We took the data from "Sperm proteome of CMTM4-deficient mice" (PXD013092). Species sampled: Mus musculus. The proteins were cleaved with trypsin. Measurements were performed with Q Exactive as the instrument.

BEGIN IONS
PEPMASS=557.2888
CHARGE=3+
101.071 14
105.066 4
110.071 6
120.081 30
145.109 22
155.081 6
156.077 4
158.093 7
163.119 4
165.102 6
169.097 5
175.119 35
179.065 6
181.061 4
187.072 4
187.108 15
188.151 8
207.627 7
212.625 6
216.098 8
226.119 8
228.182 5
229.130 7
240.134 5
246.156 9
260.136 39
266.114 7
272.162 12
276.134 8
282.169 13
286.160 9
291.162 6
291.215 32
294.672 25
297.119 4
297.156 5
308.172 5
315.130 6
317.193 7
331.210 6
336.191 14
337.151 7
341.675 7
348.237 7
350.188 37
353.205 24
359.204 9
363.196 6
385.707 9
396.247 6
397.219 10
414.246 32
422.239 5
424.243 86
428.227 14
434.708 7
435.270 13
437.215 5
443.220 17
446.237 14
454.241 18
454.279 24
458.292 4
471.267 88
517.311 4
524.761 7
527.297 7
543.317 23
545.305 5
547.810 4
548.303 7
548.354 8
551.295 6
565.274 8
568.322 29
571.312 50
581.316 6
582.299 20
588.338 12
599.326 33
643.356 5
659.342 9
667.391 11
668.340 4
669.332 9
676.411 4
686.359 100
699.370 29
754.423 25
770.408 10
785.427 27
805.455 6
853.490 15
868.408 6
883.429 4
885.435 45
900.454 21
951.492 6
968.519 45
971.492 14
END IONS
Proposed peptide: (+144.10)-HAAFQADVSQGPAAR, 99%
Formula: C69[13C]3H112N23[15N]O22
Bonds covered: 14 of 14
From protein: (3R)-3-hydroxyacyl-CoA dehydrogenase (Hsd17b8, P50171)
Observed mass: 1668.845 Da
Order not fixed by the main ion series: none
Interpreted peaks:
101.07 → imm(Q)
110.07 → imm(H)
120.08 → imm(F)
145.11 → tag ion
155.08 → internal GP
158.09 → y1-NH3
169.10 → internal PA
175.12 → y1
187.07 → internal AD
187.11 → internal VS
207.63 → y4 2+
212.63 → b3 2+
216.10 → internal SQ
226.12 → internal GPA
229.13 → y2-NH3
240.13 → internal PAA
246.16 → y2
276.13 → internal FQ
282.17 → b1
286.16 → b4 2+
297.16 → internal GPAA
315.13 → internal QAD
317.19 → y3
341.68 → b5-NH3 2+
350.19 → b5 2+
353.21 → b2
385.71 → b6 2+
396.25 → a3
397.22 → y4-NH3
414.25 → y4
424.24 → b3
434.71 → b7-NH3 2+
443.22 → b7 2+
454.24 → y5-NH3
471.27 → y5
543.32 → a4
571.31 → b4
582.30 → y6-NH3
599.33 → y6
669.33 → y7-NH3
686.36 → y7
699.37 → b5
770.41 → b6
785.43 → y8
868.41 → b7-NH3
883.43 → y9-NH3
885.44 → b7
900.45 → y9
971.49 → y10